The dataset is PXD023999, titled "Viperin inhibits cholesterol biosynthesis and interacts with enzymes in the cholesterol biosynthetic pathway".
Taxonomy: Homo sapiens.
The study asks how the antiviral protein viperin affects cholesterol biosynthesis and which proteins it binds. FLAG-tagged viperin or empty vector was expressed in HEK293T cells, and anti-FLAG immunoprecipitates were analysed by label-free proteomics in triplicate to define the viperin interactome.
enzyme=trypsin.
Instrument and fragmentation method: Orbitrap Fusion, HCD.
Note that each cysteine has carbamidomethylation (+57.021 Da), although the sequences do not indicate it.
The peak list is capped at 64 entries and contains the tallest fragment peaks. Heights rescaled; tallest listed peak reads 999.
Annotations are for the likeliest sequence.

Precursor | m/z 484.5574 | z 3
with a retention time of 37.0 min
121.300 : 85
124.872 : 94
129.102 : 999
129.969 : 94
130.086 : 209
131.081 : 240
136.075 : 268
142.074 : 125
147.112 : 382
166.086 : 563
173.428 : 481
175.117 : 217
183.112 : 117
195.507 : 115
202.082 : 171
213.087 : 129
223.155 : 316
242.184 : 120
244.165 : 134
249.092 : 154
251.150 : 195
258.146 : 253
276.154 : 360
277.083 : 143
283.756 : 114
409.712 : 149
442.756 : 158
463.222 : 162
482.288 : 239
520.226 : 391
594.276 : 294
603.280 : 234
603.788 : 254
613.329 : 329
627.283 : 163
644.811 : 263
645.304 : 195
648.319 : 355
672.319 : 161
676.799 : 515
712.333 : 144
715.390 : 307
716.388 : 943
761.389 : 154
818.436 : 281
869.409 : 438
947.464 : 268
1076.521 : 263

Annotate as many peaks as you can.
147.112 y1 +K | 276.154 y2 +E | 520.226 y4 +DE | 648.319 y5 +K | 818.436 y7 +GL | 409.712 y7^2+ | 947.464 y8 +E | 1076.521 y9 +E | 603.280 y10^2+ +E | 676.799 y11^2+ +M(+15.99) | 129.102 y1-H2O | 130.086 y1-NH3 | 258.146 y2-H2O | 594.276 y10-H2O^2+ | 183.112 b2-CH4SO | 463.222 parent-CH4SO^3+

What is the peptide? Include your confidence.
VM(+15.99)EEEGLKDEEK
Estimated confidence: 99%